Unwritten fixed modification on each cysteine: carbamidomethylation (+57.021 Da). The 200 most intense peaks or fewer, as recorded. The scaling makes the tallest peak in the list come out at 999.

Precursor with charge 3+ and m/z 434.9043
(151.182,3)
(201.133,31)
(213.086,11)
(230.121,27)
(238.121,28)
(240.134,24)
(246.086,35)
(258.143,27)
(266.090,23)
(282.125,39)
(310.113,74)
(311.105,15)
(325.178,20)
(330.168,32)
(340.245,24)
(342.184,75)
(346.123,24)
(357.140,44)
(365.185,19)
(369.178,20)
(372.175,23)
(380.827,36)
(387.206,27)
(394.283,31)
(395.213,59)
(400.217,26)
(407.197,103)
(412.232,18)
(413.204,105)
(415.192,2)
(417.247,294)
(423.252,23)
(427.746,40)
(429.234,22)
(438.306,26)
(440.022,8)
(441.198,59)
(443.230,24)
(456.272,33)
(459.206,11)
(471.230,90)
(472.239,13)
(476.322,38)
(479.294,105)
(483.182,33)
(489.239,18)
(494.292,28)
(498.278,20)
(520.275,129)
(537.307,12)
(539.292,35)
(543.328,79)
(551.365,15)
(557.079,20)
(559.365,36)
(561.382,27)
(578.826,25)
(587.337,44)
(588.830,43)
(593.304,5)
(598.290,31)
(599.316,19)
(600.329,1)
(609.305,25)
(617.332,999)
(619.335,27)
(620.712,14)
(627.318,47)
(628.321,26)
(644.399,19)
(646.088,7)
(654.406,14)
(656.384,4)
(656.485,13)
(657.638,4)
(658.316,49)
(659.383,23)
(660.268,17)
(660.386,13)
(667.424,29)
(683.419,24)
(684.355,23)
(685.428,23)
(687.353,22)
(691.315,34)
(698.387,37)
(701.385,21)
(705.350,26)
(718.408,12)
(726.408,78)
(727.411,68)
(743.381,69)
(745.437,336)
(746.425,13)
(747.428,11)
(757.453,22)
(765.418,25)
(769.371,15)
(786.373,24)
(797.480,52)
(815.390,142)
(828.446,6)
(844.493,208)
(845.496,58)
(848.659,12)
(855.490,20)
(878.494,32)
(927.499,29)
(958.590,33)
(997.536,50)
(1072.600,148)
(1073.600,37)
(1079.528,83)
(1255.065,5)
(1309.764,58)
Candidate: ETDIVKPLMEK - 99%
Mods: none | Monoisotopic mass: 1301.6901 Da | Precursor error: +0.8 ppm | Share of listed intensity explained: 45% | Backbone bonds with an ion: 8 of 10 | Neutral mass: 1301.691 Da
Explained peaks: 407.20 (y3), 520.28 (y4), 617.33 (y5), 745.44 (y6), 844.49 (y7), 479.29 (y8++), 1072.60 (y9), 587.34 (y10++), 346.12 (b3), 459.21 (b4), 258.14 (y2-H2O), 599.32 (y5-H2O), 578.83 (y10-NH3++), 213.09 (b2-H2O), 441.20 (b4-H2O), 765.42 (b7-H2O), 878.49 (b8-H2O), 429.23 (precursor-NH3+++), 330.17 (internal TDI), 342.18 (internal PLM), 438.31 (internal IVKP), 845.50 (y7 isotope), 1073.60 (y9 isotope)

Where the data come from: The biological source of the sample is Flavobacterium johnsoniae. Digestion was done with trypsin. Instrument = timsTOF Pro.